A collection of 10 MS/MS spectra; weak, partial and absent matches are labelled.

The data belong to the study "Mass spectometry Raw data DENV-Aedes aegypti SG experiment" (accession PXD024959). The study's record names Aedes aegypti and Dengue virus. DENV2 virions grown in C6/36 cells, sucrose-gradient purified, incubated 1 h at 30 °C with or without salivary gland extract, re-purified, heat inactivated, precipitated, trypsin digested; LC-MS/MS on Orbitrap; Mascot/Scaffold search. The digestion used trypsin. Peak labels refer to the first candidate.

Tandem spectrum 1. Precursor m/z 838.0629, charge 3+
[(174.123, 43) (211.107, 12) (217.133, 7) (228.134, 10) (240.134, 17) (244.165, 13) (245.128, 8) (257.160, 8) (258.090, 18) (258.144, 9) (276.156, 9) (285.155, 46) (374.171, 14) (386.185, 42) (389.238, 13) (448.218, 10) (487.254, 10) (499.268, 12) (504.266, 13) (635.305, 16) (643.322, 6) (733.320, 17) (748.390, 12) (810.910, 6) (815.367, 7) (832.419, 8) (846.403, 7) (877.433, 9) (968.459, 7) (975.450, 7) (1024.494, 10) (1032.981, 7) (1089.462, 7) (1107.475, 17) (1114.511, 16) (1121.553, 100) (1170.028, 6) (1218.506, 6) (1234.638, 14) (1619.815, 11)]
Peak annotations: 276.156 y2 +EK, 389.238 y3 +L, 504.266 y4 +D, 635.305 y5 +M, 748.390 y6 +I, 877.433 y7 +E, 1024.494 y8 +F, 1121.553 y9 +P, 1234.638 y10 +I, 1619.815 y13 +PC(cam)K, 968.459 y17++, 1032.981 y18++ +E, 1114.511 y19++ +Y, 285.155 b2 +(carb)-IQ, 448.218 b3 +Y, 258.144 y2-H2O, 1170.028 y20-NH3++, 257.160 a2, 217.133 internal PF-CO, 245.128 internal PF, 258.090 internal PC(cam), 374.171 internal PFE, 386.185 internal PC(cam)K, 487.254 internal IPFE, 499.268 internal PC(cam)KI, 733.320 internal PFEIMD
Candidate: (carb)-IQYEGDGSPC(cam)KIPFEIMDLEK (fairly confident)
Chemical formula: C110H170N26O37S2 | Backbone bonds with an ion: 13 of 20

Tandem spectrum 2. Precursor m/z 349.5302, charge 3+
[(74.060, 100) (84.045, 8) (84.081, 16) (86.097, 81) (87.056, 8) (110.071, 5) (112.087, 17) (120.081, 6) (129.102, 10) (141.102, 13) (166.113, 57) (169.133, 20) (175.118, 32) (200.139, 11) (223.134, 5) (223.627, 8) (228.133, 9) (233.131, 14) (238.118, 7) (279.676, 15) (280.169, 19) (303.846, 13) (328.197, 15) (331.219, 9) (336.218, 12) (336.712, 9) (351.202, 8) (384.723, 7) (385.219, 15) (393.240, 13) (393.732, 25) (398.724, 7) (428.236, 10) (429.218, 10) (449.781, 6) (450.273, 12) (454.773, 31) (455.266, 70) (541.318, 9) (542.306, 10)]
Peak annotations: 175.118 y1 +R, 331.219 y2 +R, 166.113 y2++, 223.627 y3++ +N(deam), 280.169 y4++ +L, 336.712 y5++ +I, 393.732 y6++ +N, 450.273 y7++ +L, 428.236 y3-H2O, 429.218 y3-NH3, 541.318 y4-H2O, 542.306 y4-NH3, 328.197 y5-NH3++, 385.219 y6-NH3++, 233.131 a2, 200.139 internal LN-CO, 228.133 internal LN, 86.097 Imm-L/I, 87.056 Imm-N, 112.087 Imm-R-NH3
Candidate: M(ox)LNILN(deam)RR (leaning) / M(ox)LN(deam)ILNRR (doubtful) / M(ox)LNIIN(deam)RR (doubtful)

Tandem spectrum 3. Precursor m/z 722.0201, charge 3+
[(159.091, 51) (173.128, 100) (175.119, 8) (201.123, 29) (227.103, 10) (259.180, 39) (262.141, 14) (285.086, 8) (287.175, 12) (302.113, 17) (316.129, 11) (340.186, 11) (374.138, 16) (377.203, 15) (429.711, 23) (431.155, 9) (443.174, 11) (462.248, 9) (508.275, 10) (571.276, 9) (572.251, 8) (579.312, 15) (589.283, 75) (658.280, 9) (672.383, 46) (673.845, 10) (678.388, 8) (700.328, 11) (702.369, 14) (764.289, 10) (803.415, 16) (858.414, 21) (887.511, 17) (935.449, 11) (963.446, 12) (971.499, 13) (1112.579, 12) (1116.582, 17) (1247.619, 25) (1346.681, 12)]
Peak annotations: 175.119 y1 +R, 462.248 y3 +WT, 672.383 y5 +PI, 887.511 y7 +SK, 1116.582 y9 +ND, 1247.619 y10 +M, 1346.681 y11 +V, 673.845 y11++, 201.123 b2 +TV, 173.128 a2, 302.113 internal WD, 316.129 internal WE, 431.155 internal DWE, 159.091 Imm-W
Candidate: TVWDWEVMNDSKPIWTR as its M+1 isotope (confident)
Chemical formula: C99H143N25O28S | Backbone bonds with an ion: 8 of 16

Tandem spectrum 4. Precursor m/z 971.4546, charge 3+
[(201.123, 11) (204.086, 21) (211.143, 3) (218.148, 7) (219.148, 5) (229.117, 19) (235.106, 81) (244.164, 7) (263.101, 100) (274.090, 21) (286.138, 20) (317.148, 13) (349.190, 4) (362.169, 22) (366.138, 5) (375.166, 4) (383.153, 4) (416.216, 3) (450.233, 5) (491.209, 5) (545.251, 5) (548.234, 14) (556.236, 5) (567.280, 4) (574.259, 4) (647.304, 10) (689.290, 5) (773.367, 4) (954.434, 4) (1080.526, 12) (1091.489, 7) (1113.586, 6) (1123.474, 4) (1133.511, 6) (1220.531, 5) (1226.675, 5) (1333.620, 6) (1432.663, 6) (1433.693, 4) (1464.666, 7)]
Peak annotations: 1123.474 y10, 1464.666 y13 +VLE, 1133.511 y21++, 263.101 b2 +DF, 362.169 b3 +V, 491.209 b4 +E, 548.234 b5 +G, 647.304 b6 +V, 1220.531 b12, 235.106 a2, 201.123 internal VT, 229.117 internal VE, 286.138 internal VEG
Candidate: DFVEGVSGGSWVDIVLEHGSC(cam)VTTM(ox)SK (fairly confident)
Chemical formula: C125H194N32O44S2 | Backbone bonds with an ion: 8 of 26

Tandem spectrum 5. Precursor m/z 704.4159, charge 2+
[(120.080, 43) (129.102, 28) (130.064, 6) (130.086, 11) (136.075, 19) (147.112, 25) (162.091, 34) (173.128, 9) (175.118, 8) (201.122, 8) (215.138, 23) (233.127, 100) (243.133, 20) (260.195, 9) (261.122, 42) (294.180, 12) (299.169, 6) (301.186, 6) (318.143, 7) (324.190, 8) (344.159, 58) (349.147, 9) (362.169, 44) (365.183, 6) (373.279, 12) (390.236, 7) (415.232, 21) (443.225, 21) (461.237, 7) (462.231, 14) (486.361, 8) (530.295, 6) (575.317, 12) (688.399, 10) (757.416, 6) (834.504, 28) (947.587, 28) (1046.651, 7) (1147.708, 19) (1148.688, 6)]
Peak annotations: 147.112 y1 +K, 260.195 y2 +L, 373.279 y3 +L, 486.361 y4 +L, 834.504 y7 +GQY, 947.587 y8 +L, 1046.651 y9 +V, 1147.708 y10 +T, 261.122 b2 +(+26)-AY, 362.169 b3 +T, 461.237 b4 +V, 129.102 y1-H2O, 130.086 y1-NH3, 344.159 b3-H2O, 443.225 b4-H2O, 233.127 a2, 173.128 internal TV-CO, 201.122 internal TV, 299.169 internal LGQ, 349.147 internal GQY, 390.236 internal YLL, 462.231 internal LGQY, 136.075 Imm-Y
Candidate: (+26)-AYTVLGQYLLLK (fairly confident)
Backbone bonds with an ion: 8 of 11

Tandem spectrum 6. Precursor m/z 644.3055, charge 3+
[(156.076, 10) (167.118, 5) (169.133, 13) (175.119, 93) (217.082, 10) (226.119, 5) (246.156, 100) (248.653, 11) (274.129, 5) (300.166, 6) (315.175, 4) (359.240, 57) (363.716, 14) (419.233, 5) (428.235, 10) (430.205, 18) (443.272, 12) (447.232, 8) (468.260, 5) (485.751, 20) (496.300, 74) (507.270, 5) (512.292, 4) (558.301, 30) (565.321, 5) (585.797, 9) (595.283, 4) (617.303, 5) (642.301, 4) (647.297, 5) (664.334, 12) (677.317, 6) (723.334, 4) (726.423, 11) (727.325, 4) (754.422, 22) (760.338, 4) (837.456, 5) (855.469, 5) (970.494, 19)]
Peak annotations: 175.119 y1 +R, 246.156 y2 +A, 359.240 y3 +L, 496.300 y4 +H, 248.653 y4++, 647.297 y5 +C(triox), 430.205 b4, 558.301 b5 +K, 754.422 b7 +PV, 855.469 b8 +T, 428.235 b8++, 970.494 b9 +D, 485.751 b9++, 585.797 b11++ +AE, 837.456 b8-H2O, 419.233 b8-H2O++, 726.423 a7, 217.082 internal TD, 315.175 internal GTR, 443.272 internal GTRK
Candidate: DGTRKPVTDAENC(triox)HLAR (fairly confident)
Chemical formula: C76H127N27O30S | Backbone bonds with an ion: 11 of 16

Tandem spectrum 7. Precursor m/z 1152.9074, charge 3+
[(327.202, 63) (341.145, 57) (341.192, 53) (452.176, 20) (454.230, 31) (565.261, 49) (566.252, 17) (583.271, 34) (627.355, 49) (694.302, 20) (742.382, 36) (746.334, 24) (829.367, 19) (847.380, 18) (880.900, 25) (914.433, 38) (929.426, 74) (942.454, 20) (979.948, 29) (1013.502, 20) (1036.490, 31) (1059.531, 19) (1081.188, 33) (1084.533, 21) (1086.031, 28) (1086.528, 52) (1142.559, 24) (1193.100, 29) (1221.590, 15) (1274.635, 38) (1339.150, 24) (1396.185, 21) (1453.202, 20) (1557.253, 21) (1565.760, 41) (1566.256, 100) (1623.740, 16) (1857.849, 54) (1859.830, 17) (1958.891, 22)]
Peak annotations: 341.192 y3 +HGK, 627.355 y6 +TGK, 742.382 y7 +D, 914.433 y9 +GN(deam), 1013.502 y10 +V, 1084.533 y11 +A, 1221.590 y12 +H, 1623.740 y16, 880.900 y17++ +H, 1857.849 y18 +P, 929.426 y18++, 1958.891 y19 +T, 979.948 y19++, 1036.490 y20++ +I, 1086.031 y21++ +V, 1142.559 y22++ +I, 1193.100 y23++ +T, 1274.635 y24++ +Y, 1339.150 y25++ +E, 1565.760 y29++, 327.202 b3 +VVQ, 1557.253 y29-NH3++, 341.145 internal PEN, 454.230 internal VQPE, 583.271 internal PENLE, 746.334 internal PENLEY, 1086.528 y21++ M+1, 1566.256 y29++ M+1
Candidate: VVQPENLEYTIVITPHSGEEHAVGN(deam)DTGKHGK (confident)
Chemical formula: C150H234N42O52 | Backbone bonds with an ion: 18 of 31

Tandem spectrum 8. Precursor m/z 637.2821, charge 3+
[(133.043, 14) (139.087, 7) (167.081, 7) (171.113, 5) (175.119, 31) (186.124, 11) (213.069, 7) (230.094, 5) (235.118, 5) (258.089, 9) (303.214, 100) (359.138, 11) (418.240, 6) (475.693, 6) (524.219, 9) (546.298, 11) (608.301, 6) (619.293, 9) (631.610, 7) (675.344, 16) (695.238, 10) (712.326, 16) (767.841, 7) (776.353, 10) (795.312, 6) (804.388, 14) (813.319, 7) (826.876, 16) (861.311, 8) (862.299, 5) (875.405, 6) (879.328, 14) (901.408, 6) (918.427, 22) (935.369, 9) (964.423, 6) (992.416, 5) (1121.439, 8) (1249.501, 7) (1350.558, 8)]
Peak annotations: 175.119 y1 +R, 303.214 y2 +K, 418.240 y3 +D, 546.298 y4 +Q, 675.344 y5 +E, 804.388 y6 +E, 918.427 y7 +N, 608.301 y10++ +PSL, 712.326 y12++ +GE(na), 776.353 y13++ +Q, 826.876 y14++ +T, 875.405 y15++ +P, 258.089 b2 +C(cam)P, 359.138 b3 +T, 695.238 b6 +QGE(na), 879.328 b8 +PS, 992.416 b9 +L, 901.408 y7-NH3, 767.841 y13-NH3++, 861.311 b8-H2O, 862.299 b8-NH3, 133.043 a1, 230.094 a2, 631.610 p-NH3+++
Candidate: C(cam)PTQGEPSLNEEQDKR with a sodium ion in place of a proton (+21.982 Da); the site is not settled (fairly confident)

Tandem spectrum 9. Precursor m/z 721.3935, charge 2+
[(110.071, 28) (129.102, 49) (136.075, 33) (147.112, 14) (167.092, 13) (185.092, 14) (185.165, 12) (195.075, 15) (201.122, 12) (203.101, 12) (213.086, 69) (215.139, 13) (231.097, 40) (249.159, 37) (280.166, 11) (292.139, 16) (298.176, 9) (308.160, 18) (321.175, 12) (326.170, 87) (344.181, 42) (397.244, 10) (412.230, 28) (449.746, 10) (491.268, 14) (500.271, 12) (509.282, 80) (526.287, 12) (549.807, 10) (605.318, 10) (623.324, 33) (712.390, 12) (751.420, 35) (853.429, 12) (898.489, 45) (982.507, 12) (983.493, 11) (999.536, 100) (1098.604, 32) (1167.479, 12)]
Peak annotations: 147.112 y1 +K, 412.230 y3 +H(cam)A, 509.282 y4 +P, 623.324 y5 +N, 751.420 y6 +K, 898.489 y7 +F, 449.746 y7++, 999.536 y8 +T, 500.271 y8++, 1098.604 y9 +V, 549.807 y9++, 231.097 b2 +ET, 344.181 b3 +L, 129.102 y1-H2O, 201.122 y2-NH3, 982.507 y8-NH3, 491.268 y8-H2O++, 213.086 b2-H2O, 326.170 b3-H2O, 526.287 b5-H2O, 203.101 a2, 712.390 p-H2O++, 215.139 internal TL, 292.139 internal PH(cam), 110.071 Imm-H
Candidate: ETLVTFKNPH(cam)AK (leaning)

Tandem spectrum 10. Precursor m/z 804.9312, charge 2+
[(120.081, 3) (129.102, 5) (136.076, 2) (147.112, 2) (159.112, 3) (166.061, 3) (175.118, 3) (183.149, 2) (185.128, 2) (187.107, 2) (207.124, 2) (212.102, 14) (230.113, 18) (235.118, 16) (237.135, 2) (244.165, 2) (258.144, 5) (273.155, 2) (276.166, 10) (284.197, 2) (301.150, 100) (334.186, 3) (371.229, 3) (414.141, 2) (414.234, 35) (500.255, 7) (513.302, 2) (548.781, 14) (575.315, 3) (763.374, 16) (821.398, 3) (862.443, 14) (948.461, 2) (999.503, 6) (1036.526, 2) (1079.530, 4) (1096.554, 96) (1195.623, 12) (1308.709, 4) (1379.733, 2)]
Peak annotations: 175.118 y1 +R, 276.166 y2 +T, 575.315 y5 +GLE, 763.374 y7 +GM, 862.443 y8 +V, 999.503 y9 +H, 500.255 y9++, 1096.554 y10 +P, 548.781 y10++, 1195.623 y11 +V, 1308.709 y12 +L, 1379.733 y13 +A, 230.113 b2 +(carb)-SV, 301.150 b3 +A, 414.234 b4 +L, 513.302 b5 +V, 1079.530 y10-NH3, 212.102 b2-H2O, 273.155 a3, 185.128 internal AL, 207.124 internal PH-CO, 235.118 internal PH, 237.135 internal HV, 284.197 internal VAL, 334.186 internal VPH
Candidate: (carb)-SVALVPHVGMGLETR (fairly confident)
Chemical formula: C69H117N21O21S | Backbone bonds with an ion: 10 of 14